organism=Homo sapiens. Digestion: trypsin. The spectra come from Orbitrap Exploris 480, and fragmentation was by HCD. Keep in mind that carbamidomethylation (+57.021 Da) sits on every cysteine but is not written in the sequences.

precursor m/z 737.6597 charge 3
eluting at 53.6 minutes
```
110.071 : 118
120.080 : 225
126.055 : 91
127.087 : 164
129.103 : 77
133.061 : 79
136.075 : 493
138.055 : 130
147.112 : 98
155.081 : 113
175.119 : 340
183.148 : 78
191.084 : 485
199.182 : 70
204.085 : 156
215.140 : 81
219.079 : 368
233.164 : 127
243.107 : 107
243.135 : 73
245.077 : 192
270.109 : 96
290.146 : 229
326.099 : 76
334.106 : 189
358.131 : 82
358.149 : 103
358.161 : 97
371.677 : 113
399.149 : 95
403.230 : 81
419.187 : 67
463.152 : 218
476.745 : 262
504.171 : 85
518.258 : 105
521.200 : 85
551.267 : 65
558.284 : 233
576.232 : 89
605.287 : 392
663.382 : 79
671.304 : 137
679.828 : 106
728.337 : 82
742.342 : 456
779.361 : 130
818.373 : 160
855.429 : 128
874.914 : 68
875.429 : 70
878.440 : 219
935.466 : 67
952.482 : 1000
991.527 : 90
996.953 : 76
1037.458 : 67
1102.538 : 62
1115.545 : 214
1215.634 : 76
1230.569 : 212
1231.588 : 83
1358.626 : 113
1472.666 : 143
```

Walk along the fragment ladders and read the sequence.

The precursor, m/z 737.6597 with charge state 3+, has neutral mass 2209.957 Da.

Series: y; read from: C-terminus; start: water plus a proton (19.018):
y1 175.119: +156.101 = R
y2 290.146: +115.027 = D
y3 419.187: +129.041 = E
y4 518.258: +99.071 = V
y5 605.287: +87.029 = S
y6 742.342: +137.055 = H
y7 855.429: +113.087 = L/I
y8 952.482: +97.053 = P
y9 1115.545: +163.063 = Y
y10 1230.569: +115.024 = D
y11 1358.626: +128.057 = Q
y12 1472.666: +114.040 = N
Subtract the last y ion from the whole peptide (MH+): 738.30 = unidentified residues

b series, reading in from the N-terminus, initial value a proton (1.007):
b2 219.079: +218.072 = possibly A + M(+15.99), or M + S
b3 334.106: +115.027 = D
b4 463.152: +129.046 = E
b5 576.232: +113.080 = L/I

b 576.232 plus y 1472.666 differs from the neutral mass plus two protons by 163.07 = Y

Reading, N- to C-terminus: (218.072 Da)DELYNQDYPLHSVEDR (unresolved stretches are given as masses). Any L could be I.

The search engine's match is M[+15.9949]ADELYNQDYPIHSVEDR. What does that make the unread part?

The gap of 218.072 is M[+15.9949]A, calculated 218.073.
Its calculated mass is 2209.959 Da, and the precursor gives 2209.957.

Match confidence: secure
Assignments: imm H (110.071), imm Y (136.075), b(2)-CH4SO (155.081), y(1) (175.119), a(2) (191.084), int EL-CO (215.140), b(2) (219.079), int NQ (243.107), int EL (243.135), int DE (245.077), b(3)-CH4SO (270.109), y(2) (290.146), b(3) (334.106), int DEL (358.161), y(6)^2+ (371.677), b(4)-CH4SO (399.149), y(3) (419.187), b(4) (463.152), y(8)^2+ (476.745), y(4) (518.258), int YNQD (521.200), b(5) (576.232), y(5) (605.287), y(11)-NH3^2+ (671.304), y(6) (742.342), y(13)^2+ (818.373), y(7) (855.429), y(14)^2+ (874.914), y(8) (952.482), y(16)^2+ (996.953), y(9) (1115.545), y(10) (1230.569), y(11) (1358.626), y(12) (1472.666)